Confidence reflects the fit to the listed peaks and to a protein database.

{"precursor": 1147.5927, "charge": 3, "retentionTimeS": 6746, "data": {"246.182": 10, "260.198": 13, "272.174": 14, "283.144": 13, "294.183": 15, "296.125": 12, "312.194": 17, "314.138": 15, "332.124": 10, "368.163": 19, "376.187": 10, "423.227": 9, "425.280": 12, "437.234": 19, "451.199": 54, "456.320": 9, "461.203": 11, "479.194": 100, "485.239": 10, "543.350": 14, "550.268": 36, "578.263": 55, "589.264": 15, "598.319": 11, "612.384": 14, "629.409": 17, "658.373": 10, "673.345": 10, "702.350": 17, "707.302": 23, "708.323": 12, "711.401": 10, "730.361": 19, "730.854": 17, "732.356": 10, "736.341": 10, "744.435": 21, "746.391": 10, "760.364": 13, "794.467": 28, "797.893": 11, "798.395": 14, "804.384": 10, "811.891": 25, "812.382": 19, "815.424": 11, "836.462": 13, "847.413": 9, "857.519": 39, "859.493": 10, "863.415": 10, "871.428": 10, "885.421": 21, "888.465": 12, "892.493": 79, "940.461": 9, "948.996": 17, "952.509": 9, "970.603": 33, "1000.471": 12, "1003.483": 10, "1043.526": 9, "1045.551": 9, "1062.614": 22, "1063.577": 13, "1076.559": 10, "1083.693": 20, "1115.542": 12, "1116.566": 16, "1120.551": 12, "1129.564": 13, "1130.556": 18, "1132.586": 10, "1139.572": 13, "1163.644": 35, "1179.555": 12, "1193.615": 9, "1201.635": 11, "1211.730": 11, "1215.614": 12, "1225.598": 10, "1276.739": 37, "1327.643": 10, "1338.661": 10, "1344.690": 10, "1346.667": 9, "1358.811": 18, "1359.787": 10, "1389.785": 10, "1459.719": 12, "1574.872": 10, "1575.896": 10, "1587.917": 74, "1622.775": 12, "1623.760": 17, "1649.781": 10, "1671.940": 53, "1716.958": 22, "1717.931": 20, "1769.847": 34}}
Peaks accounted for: 260.20 y2; 272.17 a2; 296.13 PSE-H2O internal; 314.14 PSE internal; 437.23 b3; 485.24 LDQQ internal; 550.27 b9-NH3++; 589.26 PSEFQ internal; 612.38 y5-NH3; 629.41 y5; 702.35 PSEFQL internal; 730.36 b12++; 744.44 y6; 760.36 b6; 811.89 b13++; 836.46 y14++; 857.52 y7; 871.43 b7-NH3; 885.42 b14++; 888.47 b7; 970.60 y8; 1003.48 b8; 1083.69 y9; 1115.54 b18++; 1116.57 b9; 1179.56 b19++; 1211.73 y10; 1215.61 b10; 1327.64 b11-NH3; 1344.69 b11; 1358.81 y11; 1459.72 b12; 1574.87 y13; 1622.78 b13; 1671.94 y14; 1769.85 b14
Peptide: LWHEGHKDIVEDYFPSEFQLILDQQIIK
Reliability: 99%
Mass error: +3.2 ppm
Share of listed intensity explained: 36%
Bonds covered: 19 of 27
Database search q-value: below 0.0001

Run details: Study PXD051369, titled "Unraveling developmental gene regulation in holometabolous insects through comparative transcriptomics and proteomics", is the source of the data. The sample was taken from Bombyx mori. Conditions of this sample: material: whole animal; time: pupa, day 3 post-pupation; stage: pupa. The peptides result from digestion with trypsin. MS2 spectra: HCD, acquired on Orbitrap Exploris 480.